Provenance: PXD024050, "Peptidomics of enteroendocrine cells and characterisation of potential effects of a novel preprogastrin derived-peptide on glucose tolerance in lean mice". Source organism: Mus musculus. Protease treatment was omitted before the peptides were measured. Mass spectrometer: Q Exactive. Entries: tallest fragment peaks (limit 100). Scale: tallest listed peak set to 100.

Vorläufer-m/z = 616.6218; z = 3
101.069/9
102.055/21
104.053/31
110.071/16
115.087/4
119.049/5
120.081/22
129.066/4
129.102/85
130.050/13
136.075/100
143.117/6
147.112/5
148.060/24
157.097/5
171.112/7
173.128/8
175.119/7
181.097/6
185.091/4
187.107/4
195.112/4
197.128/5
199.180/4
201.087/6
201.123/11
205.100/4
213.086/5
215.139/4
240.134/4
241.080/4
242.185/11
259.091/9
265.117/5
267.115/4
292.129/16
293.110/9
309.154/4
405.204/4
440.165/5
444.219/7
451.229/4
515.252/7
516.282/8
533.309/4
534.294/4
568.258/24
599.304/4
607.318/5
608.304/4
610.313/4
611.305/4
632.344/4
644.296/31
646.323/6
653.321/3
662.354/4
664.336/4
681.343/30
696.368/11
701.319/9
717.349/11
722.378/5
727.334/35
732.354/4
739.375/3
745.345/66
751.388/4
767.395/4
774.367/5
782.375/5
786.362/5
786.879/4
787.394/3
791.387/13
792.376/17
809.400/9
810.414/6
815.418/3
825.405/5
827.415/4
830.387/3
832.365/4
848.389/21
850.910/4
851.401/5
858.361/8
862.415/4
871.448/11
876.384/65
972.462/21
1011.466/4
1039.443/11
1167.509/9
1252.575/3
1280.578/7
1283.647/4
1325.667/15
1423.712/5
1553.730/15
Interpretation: SRAEAETMYQIKYEE - firm, 99%
PTMs: none | Calculated mass: 1846.8407 Da | Matched intensity: 59% | Backbone bonds with an ion: 10 of 14 | Protein match: Keratin, type II cytoskeletal 8 (Krt8, P11679) | Residues the ladder does not order: S1-E4, Y13-E14
Peak labels: 101.069: immonium Q | 102.055: immonium E | 104.053: immonium M | 130.050: y1-H2O | 136.075: immonium Y | 148.060: y1 | 201.087: internal AE | 242.185: internal IK | 259.091: y2-H2O | 265.117: internal YE-CO | 292.129: internal YQ | 293.110: internal YE | 405.204: y6^2+ | 440.165: y3 | 444.219: b4 | 515.252: b5 | 533.309: internal YQIK | 568.258: y4 | 644.296: b6 | 681.343: y5 | 717.349: a7 | 727.334: b7-H2O | 745.345: b7 | 791.387: y6-H2O | 792.376: y6-NH3 | 809.400: y6 | 848.389: a8 | 876.384: b8 | 972.462: y7 | 1039.443: b9 | 1167.509: b10 | 1280.578: b11 | 1553.730: b13-H2O